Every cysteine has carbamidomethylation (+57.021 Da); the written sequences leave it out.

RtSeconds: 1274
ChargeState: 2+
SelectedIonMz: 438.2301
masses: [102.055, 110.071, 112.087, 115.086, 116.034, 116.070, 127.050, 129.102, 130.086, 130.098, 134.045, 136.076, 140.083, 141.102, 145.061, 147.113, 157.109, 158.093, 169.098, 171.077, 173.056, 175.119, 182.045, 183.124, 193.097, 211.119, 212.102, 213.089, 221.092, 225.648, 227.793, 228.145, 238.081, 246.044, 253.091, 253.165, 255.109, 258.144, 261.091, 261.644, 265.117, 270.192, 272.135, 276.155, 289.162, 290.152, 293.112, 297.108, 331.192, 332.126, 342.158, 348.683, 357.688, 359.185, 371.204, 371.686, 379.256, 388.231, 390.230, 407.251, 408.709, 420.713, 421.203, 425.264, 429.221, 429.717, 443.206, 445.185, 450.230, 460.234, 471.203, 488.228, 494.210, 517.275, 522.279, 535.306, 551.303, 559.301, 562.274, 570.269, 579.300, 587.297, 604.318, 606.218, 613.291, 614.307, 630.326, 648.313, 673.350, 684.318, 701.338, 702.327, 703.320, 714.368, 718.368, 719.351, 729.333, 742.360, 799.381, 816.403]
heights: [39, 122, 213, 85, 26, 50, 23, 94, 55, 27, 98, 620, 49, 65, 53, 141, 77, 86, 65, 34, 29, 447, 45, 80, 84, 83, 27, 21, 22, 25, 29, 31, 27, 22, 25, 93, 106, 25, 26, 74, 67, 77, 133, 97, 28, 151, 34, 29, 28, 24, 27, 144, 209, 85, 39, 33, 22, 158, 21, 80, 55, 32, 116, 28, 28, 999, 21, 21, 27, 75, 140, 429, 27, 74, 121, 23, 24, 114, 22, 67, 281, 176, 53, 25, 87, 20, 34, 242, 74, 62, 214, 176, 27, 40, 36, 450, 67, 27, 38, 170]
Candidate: RAMEVNR
How sure: high, 99%
Chemical formula: C34H62N14O11S
Calculated mass: 874.4443 Da
Matched intensity: 50%
Backbone bonds with an ion: 6 of 6
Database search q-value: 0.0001
Order not shown by the fragments: none
Peaks accounted for: 175.12 [y1]; 289.16 [y2]; 388.23 [y3]; 517.28 [y4]; 648.31 [y5]; 719.35 [y6]; 228.15 [b2]; 359.19 [b3]; 488.23 [b4]; 587.30 [b5]; 701.34 [b6]; 157.11 [y1-18]; 158.09 [y1-17]; 272.14 [y2-17]; 371.20 [y3-17]; 702.33 [y6-17]; 211.12 [b2-17]; 342.16 [b3-17]; 471.20 [b4-17]; 570.27 [b5-17]; 684.32 [b6-17]; 331.19 [a3]; 460.23 [a4]; 559.30 [a5]; 429.22 [precursor-18(2+)]; 429.72 [precursor-17(2+)]; 261.09 [int. ME]; 332.13 [int. AME]; 102.06 [immonium E]; 112.09 [immonium R-17]

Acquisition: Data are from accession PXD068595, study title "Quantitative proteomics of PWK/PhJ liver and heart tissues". The sample was obtained from Mus musculus. Recorded for this sample: strain: PWK/PhJ; material: heart. Enzymatic digestion was performed using trypsin. The fragmentation method was HCD, and the measurements were made on Orbitrap Exploris 480.